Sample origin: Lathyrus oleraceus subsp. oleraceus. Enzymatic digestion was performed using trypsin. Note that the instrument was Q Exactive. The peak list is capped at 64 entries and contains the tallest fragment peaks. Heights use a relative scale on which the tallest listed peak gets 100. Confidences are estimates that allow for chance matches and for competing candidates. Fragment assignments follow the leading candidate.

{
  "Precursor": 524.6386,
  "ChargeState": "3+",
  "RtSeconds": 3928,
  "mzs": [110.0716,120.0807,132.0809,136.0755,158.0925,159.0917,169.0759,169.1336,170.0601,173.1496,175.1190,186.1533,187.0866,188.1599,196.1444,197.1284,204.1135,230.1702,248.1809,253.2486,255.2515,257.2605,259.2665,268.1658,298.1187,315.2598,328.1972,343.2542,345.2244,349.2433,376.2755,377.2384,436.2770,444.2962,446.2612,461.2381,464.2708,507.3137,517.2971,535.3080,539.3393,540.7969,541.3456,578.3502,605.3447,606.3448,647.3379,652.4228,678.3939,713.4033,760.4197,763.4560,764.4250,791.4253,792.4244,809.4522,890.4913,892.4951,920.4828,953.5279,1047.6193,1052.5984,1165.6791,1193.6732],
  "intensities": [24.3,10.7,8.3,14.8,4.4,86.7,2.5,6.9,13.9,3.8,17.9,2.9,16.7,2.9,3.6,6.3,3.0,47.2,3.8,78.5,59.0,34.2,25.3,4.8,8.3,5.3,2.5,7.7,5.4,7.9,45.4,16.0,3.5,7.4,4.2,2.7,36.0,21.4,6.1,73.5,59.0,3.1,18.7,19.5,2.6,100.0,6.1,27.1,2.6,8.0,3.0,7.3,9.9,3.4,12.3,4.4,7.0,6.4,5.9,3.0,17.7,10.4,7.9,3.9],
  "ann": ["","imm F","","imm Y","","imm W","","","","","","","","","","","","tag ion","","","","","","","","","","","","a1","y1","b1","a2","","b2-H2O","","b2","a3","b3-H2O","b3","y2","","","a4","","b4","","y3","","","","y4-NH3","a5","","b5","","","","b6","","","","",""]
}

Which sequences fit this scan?
[+229.1629]-FSAAWQLYK[+229.1629] [very strong]

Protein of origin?
Phosphoenolpyruvate carboxylase (P51062, Pisum sativum), residues 606 to 614; number of other genes with the same peptide: 5.

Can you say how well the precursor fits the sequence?
m/z calculated: 524.6377. Resulting error: +1.7 ppm.